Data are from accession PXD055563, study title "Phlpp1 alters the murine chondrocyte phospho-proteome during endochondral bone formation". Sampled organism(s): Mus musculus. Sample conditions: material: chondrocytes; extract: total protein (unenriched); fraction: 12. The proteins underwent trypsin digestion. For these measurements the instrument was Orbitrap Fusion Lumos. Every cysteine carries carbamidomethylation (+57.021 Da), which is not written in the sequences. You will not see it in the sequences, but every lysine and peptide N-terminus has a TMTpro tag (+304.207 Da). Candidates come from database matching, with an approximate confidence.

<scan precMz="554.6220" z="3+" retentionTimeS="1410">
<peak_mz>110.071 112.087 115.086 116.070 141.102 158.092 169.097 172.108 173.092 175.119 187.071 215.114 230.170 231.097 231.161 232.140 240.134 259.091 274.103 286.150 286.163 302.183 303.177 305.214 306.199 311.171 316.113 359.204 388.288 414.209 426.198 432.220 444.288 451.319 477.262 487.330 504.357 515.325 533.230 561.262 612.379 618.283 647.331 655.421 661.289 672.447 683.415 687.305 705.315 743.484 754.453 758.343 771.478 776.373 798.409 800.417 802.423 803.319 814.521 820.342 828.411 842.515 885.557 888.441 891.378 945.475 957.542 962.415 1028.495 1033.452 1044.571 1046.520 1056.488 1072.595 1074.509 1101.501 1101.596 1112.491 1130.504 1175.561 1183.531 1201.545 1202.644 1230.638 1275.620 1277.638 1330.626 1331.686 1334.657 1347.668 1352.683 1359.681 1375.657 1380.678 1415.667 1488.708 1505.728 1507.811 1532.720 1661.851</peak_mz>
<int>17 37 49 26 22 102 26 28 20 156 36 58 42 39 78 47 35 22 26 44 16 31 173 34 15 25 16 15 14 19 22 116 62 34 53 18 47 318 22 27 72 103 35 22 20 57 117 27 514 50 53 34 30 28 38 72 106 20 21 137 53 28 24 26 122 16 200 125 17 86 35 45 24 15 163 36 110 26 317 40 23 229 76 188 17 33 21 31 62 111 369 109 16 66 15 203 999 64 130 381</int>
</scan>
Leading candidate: RAPAAADSGEEAGR
Match confidence: confident, 99%
Formula: C61[13C]7H113N21[15N]2O25 | Cleavages seen: 13 of 13 | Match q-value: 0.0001 | Source protein: Crystallin beta-gamma domain containing 1 (Crybg1, A0A0G2JG52) | Residues: 506-519 | Organism: Mus musculus | Order taken from the database: none
Marked peaks: 112.087 (imm R-NH3), 141.102 (internal AP-CO), 158.092 (y1-NH3), 169.097 (internal AP), 175.119 (y1), 187.071 (internal AD), 215.114 (y2-NH3), 231.097 (internal EE-CO), 231.161 (b1++), 232.140 (y2), 240.134 (internal APA), 259.091 (internal EE), 274.103 (internal ADS), 286.150 (y3-NH3), 303.177 (y3), 305.214 (cleaved tag), 306.199 (b3-H2O++), 311.171 (internal APAA), 316.113 (internal GEE), 414.209 (y4-H2O), 426.198 (internal PAAAD), 432.220 (y4), 504.357 (a2), 515.325 (b2-NH3), 561.262 (y5), 612.379 (b3-NH3), 618.283 (y6), 683.415 (b4-NH3), 687.305 (y7-H2O), 705.315 (y7), 743.484 (a5), 754.453 (b5-NH3), 771.478 (b5), 803.319 (y8-NH3), 814.521 (a6), 820.342 (y8), 842.515 (b6), 891.378 (y9), 957.542 (b7), 962.415 (y10), 1033.452 (y11), 1044.571 (b8), 1101.596 (b9), 1112.491 (y12-H2O), 1130.504 (y12), 1183.531 (y13-H2O), 1201.545 (y13), 1202.644 (a10), 1230.638 (b10), 1331.686 (a11), 1359.681 (b11), 1661.851 (prec)